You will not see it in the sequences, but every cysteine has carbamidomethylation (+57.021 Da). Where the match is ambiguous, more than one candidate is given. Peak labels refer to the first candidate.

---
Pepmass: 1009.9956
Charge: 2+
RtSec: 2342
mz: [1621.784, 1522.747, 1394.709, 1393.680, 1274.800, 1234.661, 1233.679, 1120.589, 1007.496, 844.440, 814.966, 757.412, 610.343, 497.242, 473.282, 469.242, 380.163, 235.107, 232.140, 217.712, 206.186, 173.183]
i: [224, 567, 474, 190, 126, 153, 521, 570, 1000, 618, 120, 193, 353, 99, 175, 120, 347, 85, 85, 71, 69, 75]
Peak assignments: 232.140 = y2+ +GR, 473.282 = y4+ +QL, 610.343 = y5+ +H, 757.412 = y6+ +F, 844.440 = y7+ +S, 1007.496 = y8+ +Y, 1120.589 = y9+ +L, 1233.679 = y10+ +L, 1393.680 = y11+ +C, 1522.747 = y12+ +E, 235.107 = b2+ +FS, 497.242 = b4+ +YV, 380.163 = b3-H2O+, 469.242 = a4+
Shortlist:
1. FSYVECLLYSFHQLGR, very strong, 99%
Monoisotopic mass: 2017.9720 Da
Intensity explained: 79%
Source protein: Apoptosis inhibitor 5 (API5, Q9BZZ5)
Measured neutral mass: 2017.977 Da
Order not fixed by the main ion series: F1-S2, Y3-V4, Q13-L14, G15-R16

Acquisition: Species sampled: Homo sapiens. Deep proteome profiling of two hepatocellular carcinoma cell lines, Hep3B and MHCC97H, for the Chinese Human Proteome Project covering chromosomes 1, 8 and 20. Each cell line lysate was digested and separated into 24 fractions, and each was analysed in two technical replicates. Fragment ions were generated by HCD.